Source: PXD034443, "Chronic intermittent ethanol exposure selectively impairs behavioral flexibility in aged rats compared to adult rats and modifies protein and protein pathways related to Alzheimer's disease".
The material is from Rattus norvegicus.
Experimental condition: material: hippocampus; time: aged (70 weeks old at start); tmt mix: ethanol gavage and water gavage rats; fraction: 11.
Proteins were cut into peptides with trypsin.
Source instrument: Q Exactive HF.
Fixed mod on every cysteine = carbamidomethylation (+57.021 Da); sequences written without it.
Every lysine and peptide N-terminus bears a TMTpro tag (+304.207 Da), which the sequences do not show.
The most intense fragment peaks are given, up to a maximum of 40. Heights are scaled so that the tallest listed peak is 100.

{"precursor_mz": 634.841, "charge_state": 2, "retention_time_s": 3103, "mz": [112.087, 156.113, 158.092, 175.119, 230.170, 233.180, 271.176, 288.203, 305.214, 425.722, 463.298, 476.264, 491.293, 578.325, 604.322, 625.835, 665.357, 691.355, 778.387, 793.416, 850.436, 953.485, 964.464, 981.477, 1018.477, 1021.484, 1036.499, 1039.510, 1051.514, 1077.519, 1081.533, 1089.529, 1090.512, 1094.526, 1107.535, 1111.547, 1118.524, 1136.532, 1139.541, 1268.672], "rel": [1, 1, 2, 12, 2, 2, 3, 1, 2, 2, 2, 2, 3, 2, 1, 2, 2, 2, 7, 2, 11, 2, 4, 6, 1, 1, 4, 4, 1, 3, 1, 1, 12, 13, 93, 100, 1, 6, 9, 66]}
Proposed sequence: WSSQGMLR [0.99]
PTMs: only the fixed ones | Chemical formula: C49[13C]7H90N14[15N]2O15S | Calculated mass: 1267.6668 Da | Intensity explained: 33% | Bond coverage: 7 of 7 | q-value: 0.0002 | Precursor neutral mass: 1267.667 Da | Order not shown by the fragments: none
Assigned peaks:
imm R-NH3	112.09
y1-NH3	158.09
y1	175.12
y2-NH3	271.18
y2	288.20
cleaved tag	305.21
a1	463.30
y4	476.26
b1	491.29
b2	578.33
y5	604.32
precursor-H2O++	625.84
b3	665.36
y6	691.36
y7	778.39
b4	793.42
b5	850.44
a6	953.49
b6	981.48
precursor	1268.67